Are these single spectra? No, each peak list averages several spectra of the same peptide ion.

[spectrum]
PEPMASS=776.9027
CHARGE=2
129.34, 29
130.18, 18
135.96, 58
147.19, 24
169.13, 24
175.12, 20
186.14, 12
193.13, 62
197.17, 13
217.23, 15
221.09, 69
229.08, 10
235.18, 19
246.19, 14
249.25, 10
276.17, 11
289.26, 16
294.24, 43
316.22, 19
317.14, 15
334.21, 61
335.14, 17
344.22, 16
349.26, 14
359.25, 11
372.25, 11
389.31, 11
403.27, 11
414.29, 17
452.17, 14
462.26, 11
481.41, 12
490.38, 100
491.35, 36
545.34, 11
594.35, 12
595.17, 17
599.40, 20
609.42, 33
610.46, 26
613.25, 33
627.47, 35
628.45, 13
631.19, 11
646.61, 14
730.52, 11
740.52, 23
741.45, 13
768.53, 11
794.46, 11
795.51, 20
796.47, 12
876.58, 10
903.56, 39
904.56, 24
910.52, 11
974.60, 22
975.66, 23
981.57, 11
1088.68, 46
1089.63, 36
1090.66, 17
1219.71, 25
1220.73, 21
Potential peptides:
1) GYLMNAYIHPVFK 99%
Modified residues: none; Backbone bonds with an ion: 10 of 12; Stretches of unproven order: G1-Y2, P10-V11
What each peak is:
135.96 Y immonium
147.19 y1
193.13 a2
221.09 b2
276.17 y2-H2O
294.24 y2
316.22 b3-H2O
334.21 b3
490.38 y4
491.35 y4 13C
609.42 y5-H2O
627.47 y5
628.45 y5 13C
740.52 y6
741.45 y6 13C
795.51 b7-H2O
796.47 b7-H2O 13C
903.56 y7
904.56 y7 13C
974.60 y8
1088.68 y9
1089.63 y9 13C
1219.71 y10
1220.73 y10 13C

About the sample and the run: The sample is from Zea mays. Spectra were acquired by HCD fragmentation. Fragment masses are of low resolution, good to about 0.5 m/z.